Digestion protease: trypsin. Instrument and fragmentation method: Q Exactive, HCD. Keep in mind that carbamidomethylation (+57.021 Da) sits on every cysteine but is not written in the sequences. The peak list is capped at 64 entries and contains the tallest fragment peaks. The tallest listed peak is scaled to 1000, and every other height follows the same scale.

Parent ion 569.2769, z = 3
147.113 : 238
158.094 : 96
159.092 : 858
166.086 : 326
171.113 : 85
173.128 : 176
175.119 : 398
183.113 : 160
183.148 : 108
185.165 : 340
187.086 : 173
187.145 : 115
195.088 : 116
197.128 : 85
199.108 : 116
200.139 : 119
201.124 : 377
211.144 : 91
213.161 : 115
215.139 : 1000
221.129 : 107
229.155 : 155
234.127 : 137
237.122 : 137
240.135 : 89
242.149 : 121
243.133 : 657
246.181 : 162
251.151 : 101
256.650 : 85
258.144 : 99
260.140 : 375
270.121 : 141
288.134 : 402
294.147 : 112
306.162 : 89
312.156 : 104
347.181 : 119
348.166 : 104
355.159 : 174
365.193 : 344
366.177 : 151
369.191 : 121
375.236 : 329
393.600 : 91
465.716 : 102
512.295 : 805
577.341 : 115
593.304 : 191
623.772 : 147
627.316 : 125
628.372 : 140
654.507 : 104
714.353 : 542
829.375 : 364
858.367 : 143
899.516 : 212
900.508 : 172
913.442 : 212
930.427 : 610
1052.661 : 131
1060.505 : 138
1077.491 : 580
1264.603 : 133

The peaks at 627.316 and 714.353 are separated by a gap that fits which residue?
Here the gap is 87.037, a match for serine (S) with its residue mass of 87.032.

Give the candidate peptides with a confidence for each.
LEVTWFTDSDHSIR
Certainty: 99%

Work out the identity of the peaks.
y1-NH3 = 158.094 | immonium W = 159.092 | int(VT-CO) = 173.128 | y1 = 175.119 | int(VT-H2O) = 183.113 | int(VT) = 201.124 | a2 = 215.139 | b2 = 243.133 | y4(2+) = 256.650 | int(TW-CO) = 260.140 | int(TW-H2O) = 270.121 | int(TW) = 288.134 | y3 = 375.236 | y8(2+) = 465.716 | y4 = 512.295 | y10-NH3(2+) = 623.772 | y5 = 627.316 | y6 = 714.353 | y7 = 829.375 | y8 = 930.427 | y9 = 1077.491

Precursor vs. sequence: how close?
The computed m/z is 569.2775; the error is therefore -1.1 ppm.

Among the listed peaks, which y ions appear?
y1, y3, y4, y5, y6, y7, y8 and y9.